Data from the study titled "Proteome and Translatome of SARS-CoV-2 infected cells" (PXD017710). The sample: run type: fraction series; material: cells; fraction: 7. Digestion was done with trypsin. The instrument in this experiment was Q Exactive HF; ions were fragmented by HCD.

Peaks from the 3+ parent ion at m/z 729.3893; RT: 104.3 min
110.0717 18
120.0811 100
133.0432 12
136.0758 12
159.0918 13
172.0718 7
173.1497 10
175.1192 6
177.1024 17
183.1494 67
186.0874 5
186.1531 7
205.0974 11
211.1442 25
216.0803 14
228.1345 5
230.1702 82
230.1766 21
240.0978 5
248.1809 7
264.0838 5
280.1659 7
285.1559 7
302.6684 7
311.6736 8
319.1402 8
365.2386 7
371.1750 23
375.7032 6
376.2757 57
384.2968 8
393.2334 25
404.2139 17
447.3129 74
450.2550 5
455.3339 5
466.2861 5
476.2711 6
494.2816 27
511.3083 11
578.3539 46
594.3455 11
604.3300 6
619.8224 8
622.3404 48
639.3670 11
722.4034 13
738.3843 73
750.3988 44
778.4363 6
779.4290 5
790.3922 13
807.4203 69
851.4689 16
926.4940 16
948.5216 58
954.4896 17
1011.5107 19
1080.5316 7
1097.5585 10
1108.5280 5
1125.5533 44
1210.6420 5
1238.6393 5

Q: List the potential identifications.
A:
#1 [TMT6plex]-YTQQGFGNLPIC[Carbamidomethyl]MAK[TMT6plex]	0.99

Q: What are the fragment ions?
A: 120.08 is F immonium; 230.17 is cleaved tag; 447.31 is y2; 738.38 is y4; 807.42 is b5; 183.15 is LP-CO internal; 948.52 is y6; 376.28 is y1; 622.34 is b3; 578.35 is y3; 750.40 is b4; 1125.55 is b8; 494.28 is b2; 211.14 is LP internal; 393.23 is b1; 371.18 is PIC[Carbamidomethyl] internal; 1011.51 is b7; 177.10 is GF-CO internal; 954.49 is b6; 926.49 is a6; 851.47 is y5; 790.39 is b5-NH3; 722.40 is a4; 136.08 is Y immonium; 133.04 is C(cam) immonium; 594.35 is a3; 205.10 is GF internal; 1097.56 is a8; 319.14 is FGN internal; 365.24 is a1; 285.16 is GNL internal; 172.07 is GN internal; 476.27 is b2-H2O; 604.33 is b3-H2O; 779.43 is a5; 228.13 is NL internal; 466.29 is a2; 1238.64 is b9; 186.09 is QG internal; 1108.53 is b8-NH3; 1210.64 is a9

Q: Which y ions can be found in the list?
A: y1, y2, y3, y4, y5 and y6.

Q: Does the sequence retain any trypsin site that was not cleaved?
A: Missed sites: 0.